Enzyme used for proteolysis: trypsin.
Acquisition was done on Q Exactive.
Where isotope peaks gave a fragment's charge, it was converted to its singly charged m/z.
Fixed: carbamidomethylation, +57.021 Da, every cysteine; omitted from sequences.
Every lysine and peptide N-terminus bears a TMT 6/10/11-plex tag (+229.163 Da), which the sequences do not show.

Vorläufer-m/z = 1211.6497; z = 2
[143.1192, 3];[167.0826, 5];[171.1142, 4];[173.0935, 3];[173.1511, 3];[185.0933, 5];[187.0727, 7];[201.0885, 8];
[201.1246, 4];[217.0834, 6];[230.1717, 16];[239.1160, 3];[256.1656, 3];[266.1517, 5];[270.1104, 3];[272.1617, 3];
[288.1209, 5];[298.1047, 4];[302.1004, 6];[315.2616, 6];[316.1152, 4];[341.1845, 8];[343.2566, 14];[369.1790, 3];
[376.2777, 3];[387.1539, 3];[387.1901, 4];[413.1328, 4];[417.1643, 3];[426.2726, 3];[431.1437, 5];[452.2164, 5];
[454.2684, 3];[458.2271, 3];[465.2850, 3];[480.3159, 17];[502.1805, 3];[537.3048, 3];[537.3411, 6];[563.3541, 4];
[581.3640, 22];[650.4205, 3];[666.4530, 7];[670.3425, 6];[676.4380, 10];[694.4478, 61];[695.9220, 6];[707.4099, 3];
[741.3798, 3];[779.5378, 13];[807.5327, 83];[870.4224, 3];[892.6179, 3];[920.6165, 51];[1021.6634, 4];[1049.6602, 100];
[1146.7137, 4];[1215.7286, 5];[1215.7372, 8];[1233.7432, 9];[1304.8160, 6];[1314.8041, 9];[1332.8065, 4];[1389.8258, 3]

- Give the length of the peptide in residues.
  The peptide has 21 residues.

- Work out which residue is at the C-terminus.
  Alanine (A).

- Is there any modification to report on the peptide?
  No, nothing to report.

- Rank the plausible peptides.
  IHTLIIEPSVGLTDAEADDIA
Match confidence: 0.99

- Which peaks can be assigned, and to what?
  143.1192 GL-CO internal
167.0826 PS-H2O internal
171.1142 GL internal
173.0935 AE-CO internal
185.0933 PS internal
187.0727 DA internal
201.0885 AE internal
217.0834 TD internal
230.1717 intact tag
239.1160 HT internal
270.1104 TDA-H2O internal
272.1617 GLT internal
288.1209 TDA internal
298.1047 DAE-H2O internal
302.1004 ADD internal
315.2616 a1
316.1152 DAE internal
341.1845 PSVG internal
343.2566 b1
387.1539 DAEA internal
387.1901 GLTD internal
417.1643 TDAE internal
431.1437 EADD internal
454.2684 PSVGL internal
465.2850 HTLI internal
480.3159 b2
563.3541 b3-H2O
581.3640 b3
666.4530 a4
676.4380 b4-H2O
694.4478 b4
779.5378 a5
807.5327 b5
892.6179 a6
920.6165 b6
1021.6634 a7
1049.6602 b7
1146.7137 b8
1215.7286 b9-H2O
1233.7432 b9
1304.8160 a10
1314.8041 b10-H2O
1332.8065 b10
1389.8258 b11